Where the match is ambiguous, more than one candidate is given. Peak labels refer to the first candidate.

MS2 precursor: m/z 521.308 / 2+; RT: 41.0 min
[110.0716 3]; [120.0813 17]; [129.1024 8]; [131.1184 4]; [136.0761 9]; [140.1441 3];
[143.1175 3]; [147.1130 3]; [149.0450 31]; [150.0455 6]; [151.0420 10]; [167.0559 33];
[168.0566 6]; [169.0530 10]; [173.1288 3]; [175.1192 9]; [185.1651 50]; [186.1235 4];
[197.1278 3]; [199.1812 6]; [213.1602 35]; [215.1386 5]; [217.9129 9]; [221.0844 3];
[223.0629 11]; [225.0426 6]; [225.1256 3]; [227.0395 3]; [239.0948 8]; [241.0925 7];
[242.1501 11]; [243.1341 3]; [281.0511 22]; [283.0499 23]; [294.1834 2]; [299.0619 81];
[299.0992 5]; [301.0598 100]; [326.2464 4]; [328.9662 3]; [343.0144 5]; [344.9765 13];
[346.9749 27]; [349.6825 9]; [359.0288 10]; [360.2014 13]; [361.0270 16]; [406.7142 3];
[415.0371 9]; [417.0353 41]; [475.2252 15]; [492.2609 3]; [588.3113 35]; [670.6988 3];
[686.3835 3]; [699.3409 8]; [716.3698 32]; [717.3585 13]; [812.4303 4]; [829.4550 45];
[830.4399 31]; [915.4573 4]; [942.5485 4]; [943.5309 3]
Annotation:
a2 185.1651
y7 829.4550
y5 588.3113
b2 213.1602
y6 716.3698
y4 475.2252
y3 360.2014
y6-H2O(2+) 349.6825
y1 175.1192
y6-NH3 699.3409
b3 326.2464
y7-NH3 812.4303
y7-NH3(2+) 406.7142
Assignment: IVLQIDNAR
Reliability: moderate
Also possible: VILQIDNAR, very weak; VLLQIDNAR, very weak
Precursor neutral mass: 1040.601 Da

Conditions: Taxonomy: Homo sapiens. The peptides come from proteins digested with trypsin. Tandem mass spectra were obtained on Q Exactive by means of HCD fragmentation.